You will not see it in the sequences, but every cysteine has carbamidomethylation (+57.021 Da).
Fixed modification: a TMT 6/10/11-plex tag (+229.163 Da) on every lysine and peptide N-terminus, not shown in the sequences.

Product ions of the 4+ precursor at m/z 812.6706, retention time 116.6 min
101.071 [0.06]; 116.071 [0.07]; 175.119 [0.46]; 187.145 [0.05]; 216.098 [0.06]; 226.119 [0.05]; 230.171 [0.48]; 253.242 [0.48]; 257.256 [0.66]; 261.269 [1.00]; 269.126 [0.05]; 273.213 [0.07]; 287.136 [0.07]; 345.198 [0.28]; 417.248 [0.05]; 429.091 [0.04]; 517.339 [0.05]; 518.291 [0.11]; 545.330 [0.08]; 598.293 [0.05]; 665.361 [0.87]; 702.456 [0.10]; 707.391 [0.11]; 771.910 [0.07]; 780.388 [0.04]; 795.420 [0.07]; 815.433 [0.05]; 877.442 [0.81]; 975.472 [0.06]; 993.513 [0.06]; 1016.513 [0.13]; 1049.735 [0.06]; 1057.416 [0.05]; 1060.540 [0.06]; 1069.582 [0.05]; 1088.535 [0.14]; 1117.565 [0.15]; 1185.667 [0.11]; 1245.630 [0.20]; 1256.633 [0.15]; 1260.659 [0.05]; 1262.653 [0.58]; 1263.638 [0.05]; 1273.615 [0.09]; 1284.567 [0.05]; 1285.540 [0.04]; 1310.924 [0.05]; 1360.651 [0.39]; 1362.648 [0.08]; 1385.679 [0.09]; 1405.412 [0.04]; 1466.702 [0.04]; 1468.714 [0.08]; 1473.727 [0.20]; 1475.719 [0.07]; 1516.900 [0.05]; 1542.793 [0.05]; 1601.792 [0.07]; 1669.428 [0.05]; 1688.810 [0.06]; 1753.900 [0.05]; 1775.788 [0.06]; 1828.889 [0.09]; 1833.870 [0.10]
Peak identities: y1 175.119, y3 417.248, y4 518.291, y5 665.361, y6 780.388, y7 877.442, y11 1262.653, y17++ 975.472, y23++ 1273.615, b1 345.198, b2 702.456, b7 1185.667, b9++ 707.391, b10++ 771.910, b11++ 815.433, b14++ 993.513, y2-NH3 287.136, y8-NH3 1016.513, y9-NH3 1117.565, y11-NH3 1245.630, y12-NH3 1360.651, y13-NH3 1473.727, y14-NH3 1601.792, y15-NH3 1688.810, SQ internal 216.098, PQ internal 226.119, imm Q 101.071, intact tag 230.171
Best hit: DKPQGSNIDESQLDGATRPDFTLER
Probability: 0.99
Runners-up: none found
Modifications: only the fixed ones | Mass error: +0.3 ppm | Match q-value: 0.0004 | Order not shown by the fragments: P3-N7, Q12-D14, G15-R18, L23-E24

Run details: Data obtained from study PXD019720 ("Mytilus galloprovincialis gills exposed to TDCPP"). The biological material was derived from Mytilus galloprovincialis. Sample conditions: run type: fraction series; material: gills; mixed conditions: control, solvent control (acetone) and TDCPP 10 µg/L at 7 and 28 days; extract: high pH reversed-phase peptide fraction; fraction: fraction 3. Enzyme used for proteolysis: trypsin. The peptides were measured on LTQ Orbitrap Elite.